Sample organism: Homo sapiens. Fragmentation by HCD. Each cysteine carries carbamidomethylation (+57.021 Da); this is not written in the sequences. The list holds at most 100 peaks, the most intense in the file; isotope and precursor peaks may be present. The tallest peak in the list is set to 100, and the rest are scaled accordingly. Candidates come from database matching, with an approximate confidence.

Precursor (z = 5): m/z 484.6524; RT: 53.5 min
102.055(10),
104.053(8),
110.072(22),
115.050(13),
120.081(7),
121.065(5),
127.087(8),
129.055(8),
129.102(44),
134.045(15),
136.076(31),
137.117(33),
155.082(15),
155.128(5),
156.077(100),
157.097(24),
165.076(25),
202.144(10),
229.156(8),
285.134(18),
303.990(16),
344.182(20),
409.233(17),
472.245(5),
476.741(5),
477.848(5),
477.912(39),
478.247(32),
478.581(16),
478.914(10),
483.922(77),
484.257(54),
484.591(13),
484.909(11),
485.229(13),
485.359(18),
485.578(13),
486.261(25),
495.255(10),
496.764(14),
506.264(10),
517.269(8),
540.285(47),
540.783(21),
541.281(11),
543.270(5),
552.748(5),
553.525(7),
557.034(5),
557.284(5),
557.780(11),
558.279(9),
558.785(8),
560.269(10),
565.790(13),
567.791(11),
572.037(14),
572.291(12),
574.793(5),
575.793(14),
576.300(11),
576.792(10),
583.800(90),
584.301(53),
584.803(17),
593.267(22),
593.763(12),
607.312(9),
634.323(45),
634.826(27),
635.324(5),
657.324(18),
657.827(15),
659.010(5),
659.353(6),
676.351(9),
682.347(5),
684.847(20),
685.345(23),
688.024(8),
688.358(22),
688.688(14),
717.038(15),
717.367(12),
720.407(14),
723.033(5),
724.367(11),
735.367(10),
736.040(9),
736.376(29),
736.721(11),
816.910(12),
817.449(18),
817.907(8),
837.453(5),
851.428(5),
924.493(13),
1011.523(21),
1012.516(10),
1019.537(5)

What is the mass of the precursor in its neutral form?
Result 2418.226 Da; calc: (m/z − 1.00728) × 5.

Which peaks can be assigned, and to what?
y1 +H at 156.077 | y8++ at 496.764 | y9++ +S at 540.285 | y10++ +S at 583.800 | y11++ +T at 634.323 | y12++ +T at 684.847 | y13++ +T at 735.367 | y14++ +Y at 816.910 | y17+++ +TIK at 659.010 | y18+++ +S at 688.024 | y19+++ +S at 717.038 | y20+++ +G at 736.040 | b2 +VG at 157.097 | y10-H2O++ at 574.793 | b11-H2O++ at 517.269 | b12-H2O++ at 567.791 | a2 at 129.102 | internal-GG at 115.050 | imm. H at 110.072 | imm. Y at 136.076 | y9++ 13C at 540.783 | y9++ 13C2 at 541.281 | y10++ 13C at 584.301 | y10++ 13C2 at 584.803 | y11++ 13C at 634.826 | y11++ 13C2 at 635.324 | y12++ 13C at 685.345 | y19+++ 13C at 717.367

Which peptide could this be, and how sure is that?
VGGGSSTIKYTTTSSSSRKSYKH
Estimated confidence: 99%

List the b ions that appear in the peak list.
b2.

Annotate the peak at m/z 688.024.
The ion at m/z 688.024 is y18+++, corresponding to the last 18 residues (STIKYTTTSSSSRKSYKH), charge 3+.